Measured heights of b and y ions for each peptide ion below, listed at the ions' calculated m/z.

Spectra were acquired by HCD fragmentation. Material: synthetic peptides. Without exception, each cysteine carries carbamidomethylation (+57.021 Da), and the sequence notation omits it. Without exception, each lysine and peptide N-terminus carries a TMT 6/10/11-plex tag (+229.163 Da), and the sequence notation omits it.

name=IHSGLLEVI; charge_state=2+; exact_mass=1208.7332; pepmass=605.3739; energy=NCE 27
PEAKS
979.577  6 (b_7)
850.535  4 (b_6)
737.451  5 (b_5)
539.827  41 (b_8++)
490.292  100 (b_7++)
480.313  2 (b_2)
425.771  12 (b_6++)
369.229  10 (b_5++)
360.213  1 (y_3)
343.254  8 (b_1)
312.687  1 (b_4++)
231.170  5 (y_2)
132.102  1 (y_1)
//

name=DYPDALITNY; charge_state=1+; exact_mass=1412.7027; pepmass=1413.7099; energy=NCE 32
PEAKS
1232.636  3 (b_9)
1118.593  5 (b_8)
1017.545  29 (b_7)
906.457  4 (y_8)
904.461  79 (b_6)
791.377  74 (b_5)
720.340  100 (b_4)
605.313  5 (b_3)
508.260  53 (b_2)
345.197  58 (b_1)
//

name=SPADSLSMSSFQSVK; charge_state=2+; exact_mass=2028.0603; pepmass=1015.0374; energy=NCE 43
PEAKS
1018.508  3 (b_8)
1011.567  5 (y_7)
924.535  8 (y_6)
887.467  19 (b_7)
837.503  10 (y_5)
800.435  16 (b_6)
690.435  12 (y_4)
687.351  33 (b_5)
600.319  83 (b_4)
562.376  30 (y_3)
485.292  13 (b_3)
475.344  23 (y_2)
376.276  100 (y_1)
317.202  81 (b_1)
//

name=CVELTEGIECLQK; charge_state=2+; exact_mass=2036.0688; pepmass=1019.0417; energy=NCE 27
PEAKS
1647.882  9 (y_12)
1548.814  14 (y_11)
1533.749  3 (b_11)
1419.771  19 (y_10)
1306.687  36 (y_9)
1260.634  22 (b_9)
1205.640  25 (y_8)
1131.592  28 (b_8)
1076.597  78 (y_7)
961.486  73 (b_6)
906.492  54 (y_5)
832.444  41 (b_5)
777.449  48 (y_4)
731.396  69 (b_4)
618.312  90 (b_3)
617.418  23 (y_3)
504.334  50 (y_2)
489.269  62 (b_2)
390.201  70 (b_1)
376.276  100 (y_1)
//

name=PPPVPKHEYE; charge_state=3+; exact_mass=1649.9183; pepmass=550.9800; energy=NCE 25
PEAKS
1031.536  48 (y_6)
934.483  6 (y_5)
670.908  34 (b_8++)
662.859  2 (y_9++)
620.397  72 (b_4)
614.332  2 (y_8++)
606.387  60 (b_7++)
577.225  26 (y_4)
537.857  84 (b_6++)
516.272  100 (y_6++)
440.166  4 (y_3)
327.223  6 (b_1)
311.124  18 (y_2)
148.060  8 (y_1)
//